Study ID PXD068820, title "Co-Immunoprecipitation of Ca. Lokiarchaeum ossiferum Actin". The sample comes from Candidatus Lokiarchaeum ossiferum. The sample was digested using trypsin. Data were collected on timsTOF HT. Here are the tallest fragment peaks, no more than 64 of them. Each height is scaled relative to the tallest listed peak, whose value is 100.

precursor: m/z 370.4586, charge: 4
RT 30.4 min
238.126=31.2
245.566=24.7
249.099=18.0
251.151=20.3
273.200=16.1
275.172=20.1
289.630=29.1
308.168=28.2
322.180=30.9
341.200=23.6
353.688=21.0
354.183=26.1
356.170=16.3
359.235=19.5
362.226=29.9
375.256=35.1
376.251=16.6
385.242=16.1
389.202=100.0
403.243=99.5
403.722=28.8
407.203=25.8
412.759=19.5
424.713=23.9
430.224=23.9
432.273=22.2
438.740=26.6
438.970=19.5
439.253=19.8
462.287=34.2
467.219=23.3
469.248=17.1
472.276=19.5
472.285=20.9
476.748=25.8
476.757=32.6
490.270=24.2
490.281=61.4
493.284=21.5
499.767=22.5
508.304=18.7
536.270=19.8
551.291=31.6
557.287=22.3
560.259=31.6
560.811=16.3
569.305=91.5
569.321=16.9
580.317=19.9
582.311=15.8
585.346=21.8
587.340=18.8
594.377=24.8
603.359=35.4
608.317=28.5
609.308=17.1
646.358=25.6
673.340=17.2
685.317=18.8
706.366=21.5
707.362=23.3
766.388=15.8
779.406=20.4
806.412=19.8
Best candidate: RVFSIVAHIDHGK, probability 0.99
Modifications: none; Theoretical neutral mass: 1477.8154 Da; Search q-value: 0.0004; Taxon: Candidatus Lokiarchaeum; Precursor neutral mass: 1477.805 Da; Order not shown by the fragments: R1-F3, I9-D10, H11-K13
What each peak is:
341.200  y3
569.305  y5
706.366  y6
353.688  y6 2+
389.202  y7 2+
438.740  y8 2+
403.243  b3
490.281  b4
603.359  b5
551.291  y5-H2O
430.224  y8-NH3 2+
385.242  b3-H2O
472.276  b4-H2O
585.346  b5-H2O
560.811  b10-H2O 2+
375.256  a3
462.287  a4